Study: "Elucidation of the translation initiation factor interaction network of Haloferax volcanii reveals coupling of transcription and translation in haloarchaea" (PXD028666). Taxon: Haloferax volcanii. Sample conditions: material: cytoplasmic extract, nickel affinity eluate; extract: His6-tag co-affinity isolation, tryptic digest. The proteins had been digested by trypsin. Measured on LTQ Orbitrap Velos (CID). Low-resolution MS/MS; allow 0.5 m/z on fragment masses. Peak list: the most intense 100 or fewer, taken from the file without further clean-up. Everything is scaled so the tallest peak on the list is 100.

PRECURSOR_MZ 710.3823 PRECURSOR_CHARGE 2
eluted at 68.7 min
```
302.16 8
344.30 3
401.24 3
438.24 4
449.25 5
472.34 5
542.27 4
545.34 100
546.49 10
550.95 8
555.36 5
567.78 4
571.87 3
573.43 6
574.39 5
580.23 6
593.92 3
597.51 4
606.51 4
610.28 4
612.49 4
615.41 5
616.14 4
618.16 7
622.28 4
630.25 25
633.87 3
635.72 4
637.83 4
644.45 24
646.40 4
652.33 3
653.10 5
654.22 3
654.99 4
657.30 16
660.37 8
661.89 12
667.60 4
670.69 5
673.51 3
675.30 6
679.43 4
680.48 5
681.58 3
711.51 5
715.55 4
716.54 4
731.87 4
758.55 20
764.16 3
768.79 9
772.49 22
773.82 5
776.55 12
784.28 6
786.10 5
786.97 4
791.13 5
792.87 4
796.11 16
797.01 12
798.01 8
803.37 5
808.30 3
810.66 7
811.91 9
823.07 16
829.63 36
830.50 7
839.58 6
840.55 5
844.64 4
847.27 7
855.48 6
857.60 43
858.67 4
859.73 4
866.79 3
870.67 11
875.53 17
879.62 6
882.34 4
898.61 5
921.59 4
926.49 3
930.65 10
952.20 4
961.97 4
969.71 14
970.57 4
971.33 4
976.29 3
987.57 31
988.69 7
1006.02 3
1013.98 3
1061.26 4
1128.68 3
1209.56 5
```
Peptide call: ATFLGTGGAVPTTAR [confident, 99%]
Molecular formula: C62H102N18O20 | Intensity explained: 45% | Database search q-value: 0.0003 | Source protein: Ribonuclease Z (rnz, D4GZ88) | Position in protein: 5-19 | Observed mass: 1418.750 Da
Annotation:
302.16: b3-18
472.34: b5-18
545.34: y5
546.49: y5 M+1
550.95: y12^2
573.43: b6-18
644.45: y6
715.55: y7
758.55: b9-18
772.49: y8
776.55: b9
829.63: y9
830.50: y9 M+1
857.60: b10-18
858.67: b10-18 M+1
875.53: b10
930.65: y10
987.57: y11
988.69: y11 M+1